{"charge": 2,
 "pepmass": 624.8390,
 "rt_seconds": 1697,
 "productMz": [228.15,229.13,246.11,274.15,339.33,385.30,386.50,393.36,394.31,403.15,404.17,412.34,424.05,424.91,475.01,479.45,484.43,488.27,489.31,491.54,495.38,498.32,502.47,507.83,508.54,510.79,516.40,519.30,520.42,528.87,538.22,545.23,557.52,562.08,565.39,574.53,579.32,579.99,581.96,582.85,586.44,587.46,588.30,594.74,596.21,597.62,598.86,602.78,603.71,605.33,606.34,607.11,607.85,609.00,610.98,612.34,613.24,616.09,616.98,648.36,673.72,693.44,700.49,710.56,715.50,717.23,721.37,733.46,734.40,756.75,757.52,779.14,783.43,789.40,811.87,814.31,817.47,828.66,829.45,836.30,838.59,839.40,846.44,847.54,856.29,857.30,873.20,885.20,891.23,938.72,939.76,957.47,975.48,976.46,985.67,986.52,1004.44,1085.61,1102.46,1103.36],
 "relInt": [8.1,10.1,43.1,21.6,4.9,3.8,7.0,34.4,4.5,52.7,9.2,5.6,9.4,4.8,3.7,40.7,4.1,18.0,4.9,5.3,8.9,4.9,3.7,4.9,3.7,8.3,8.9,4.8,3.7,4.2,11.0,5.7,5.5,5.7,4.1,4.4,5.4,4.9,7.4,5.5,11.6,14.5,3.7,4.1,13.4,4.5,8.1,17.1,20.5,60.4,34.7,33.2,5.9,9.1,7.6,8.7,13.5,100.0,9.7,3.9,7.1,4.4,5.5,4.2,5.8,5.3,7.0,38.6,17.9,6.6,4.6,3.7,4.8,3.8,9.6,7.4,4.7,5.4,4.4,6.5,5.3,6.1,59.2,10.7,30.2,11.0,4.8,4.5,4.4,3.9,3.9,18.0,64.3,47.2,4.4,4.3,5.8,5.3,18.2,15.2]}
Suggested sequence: C(cam)IEIKPDFVK [secure, 99%]
Modifications: carbamidomethylation on C1
Molecular formula: C57H93N13O16S
Theoretical neutral mass: 1247.6584 Da
Precursor error: +4.0 ppm
Explained intensity: 56%
Protein's organism: Trypanosoma brucei
Stretches of unproven order: C1-I2, P6-D7, F8-V9
Interpreted peaks:
mz,ion
393.36,y3
605.33,y5
733.46,y6
846.44,y7
424.05,y7^2
975.48,y8
274.15,b2
403.15,b3
516.40,b4
856.29,b7
1102.46,b9
228.15,y2-H2O
229.13,y2-NH3
957.47,y8-H2O
498.32,b4-H2O
839.40,b7-NH3
246.11,y2 or a2
488.27,a4 or y8^2
616.09,prec-H2O^2
394.31,y3 13C
404.17,b3 13C
734.40,y6 13C
847.54,y7 13C
857.30,b7 13C
976.46,y8 13C
1103.36,b9 13C

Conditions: Taxon: Trypanosoma brucei. Recorded for this sample: material: cell lysate; treatment: affinity pull-down with TbUMSBP2 bait; extract: high-salt eluate, SDS-PAGE gel band, tryptic digest. The digestion used trypsin. How were the spectra acquired? On LTQ Orbitrap, using CID. MS2 resolution: low (0.5 m/z tolerance).